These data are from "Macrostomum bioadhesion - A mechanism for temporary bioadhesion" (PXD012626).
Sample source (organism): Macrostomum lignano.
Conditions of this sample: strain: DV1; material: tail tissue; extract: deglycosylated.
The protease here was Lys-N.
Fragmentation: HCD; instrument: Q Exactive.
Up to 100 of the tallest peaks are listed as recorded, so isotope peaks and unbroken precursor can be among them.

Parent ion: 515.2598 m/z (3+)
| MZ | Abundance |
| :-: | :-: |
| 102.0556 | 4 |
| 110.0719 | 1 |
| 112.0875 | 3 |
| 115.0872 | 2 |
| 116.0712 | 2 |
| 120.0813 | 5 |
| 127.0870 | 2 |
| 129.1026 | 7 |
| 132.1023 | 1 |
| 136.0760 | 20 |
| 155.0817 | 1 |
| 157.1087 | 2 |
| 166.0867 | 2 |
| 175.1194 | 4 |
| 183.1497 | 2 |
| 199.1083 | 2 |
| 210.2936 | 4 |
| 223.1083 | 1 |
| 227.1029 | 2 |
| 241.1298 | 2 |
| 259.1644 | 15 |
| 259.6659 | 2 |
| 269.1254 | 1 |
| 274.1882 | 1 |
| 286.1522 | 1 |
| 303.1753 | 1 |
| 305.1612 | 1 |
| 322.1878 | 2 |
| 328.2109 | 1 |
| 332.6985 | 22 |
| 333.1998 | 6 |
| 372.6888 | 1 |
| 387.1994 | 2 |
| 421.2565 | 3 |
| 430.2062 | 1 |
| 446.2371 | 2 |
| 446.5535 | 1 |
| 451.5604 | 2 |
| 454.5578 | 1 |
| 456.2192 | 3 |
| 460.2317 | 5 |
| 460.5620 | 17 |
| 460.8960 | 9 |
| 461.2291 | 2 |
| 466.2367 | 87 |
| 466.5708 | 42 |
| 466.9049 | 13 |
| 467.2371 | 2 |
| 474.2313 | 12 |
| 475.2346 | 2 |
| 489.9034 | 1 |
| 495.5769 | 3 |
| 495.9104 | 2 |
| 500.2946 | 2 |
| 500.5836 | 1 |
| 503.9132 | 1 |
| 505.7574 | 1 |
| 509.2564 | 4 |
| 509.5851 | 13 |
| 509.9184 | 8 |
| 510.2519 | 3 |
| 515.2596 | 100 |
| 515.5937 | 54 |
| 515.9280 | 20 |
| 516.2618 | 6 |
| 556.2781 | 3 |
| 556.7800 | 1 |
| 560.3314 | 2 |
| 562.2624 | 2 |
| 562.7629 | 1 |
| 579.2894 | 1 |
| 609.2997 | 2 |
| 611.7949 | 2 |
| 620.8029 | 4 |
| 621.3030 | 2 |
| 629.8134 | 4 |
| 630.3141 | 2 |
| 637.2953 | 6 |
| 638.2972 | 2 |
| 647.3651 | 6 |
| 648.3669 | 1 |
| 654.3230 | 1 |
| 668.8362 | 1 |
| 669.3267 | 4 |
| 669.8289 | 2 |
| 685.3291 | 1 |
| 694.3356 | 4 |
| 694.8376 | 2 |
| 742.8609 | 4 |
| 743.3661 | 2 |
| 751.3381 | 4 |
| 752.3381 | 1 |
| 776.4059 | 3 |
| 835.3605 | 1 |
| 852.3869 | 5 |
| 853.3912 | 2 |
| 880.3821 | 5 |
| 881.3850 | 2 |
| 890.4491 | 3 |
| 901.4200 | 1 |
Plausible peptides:
- RETSYNESRVRF - very strong, 99%
Modifications: none
Formula: C65H102N22O22
Calculated monoisotopic mass: 1542.7539 Da
Precursor error: +2.4 ppm
Bond coverage: 10 of 11
Observed mass: 1542.758 Da
Termini: one end was not made by the enzyme
Residues the ladder does not order: S8-R9
Assignments: 515.26 parent+++, 515.59 parent+++ iso1, 332.70 y5++, 136.08 Y immonium, 515.93 parent+++ iso2, 509.59 parent-NH3+++, 474.23 b4, 509.92 parent-NH3+++ iso1, 637.30 b5, 647.37 y5-NH3, 516.26 parent+++ iso3, 333.20 y5++ iso1, 880.38 b7, 120.08 F immonium, 852.39 a7, 102.06 E immonium, 629.81 y10++, 694.34 y11++, 751.34 b6, 509.26 parent-H2O+++, 620.80 y10-H2O++, 421.26 y3, 456.22 b4-H2O, 112.09 R-NH3 immonium, 776.41 y6-NH3, 510.25 parent-NH3+++ iso2, 890.45 y7-NH3, 560.33 y4-NH3, 562.26 b9++, 609.30 a5, 630.31 y10++ iso1, 387.20 b3, 694.84 y11++ iso1, 166.09 y1, 475.23 b4 iso1, 611.79 b10++, 621.30 y10-H2O++ iso1, 881.39 b7 iso1, 322.19 y2, 638.30 b5 iso1, 446.24 a4, 853.39 a7 iso1, 579.29 y9++, 752.34 b6 iso1, 562.76 b9++ iso1, 648.37 y5-NH3 iso1, 305.16 y2-NH3, 286.15 b2, 685.33 y11-H2O++, 269.13 b2-NH3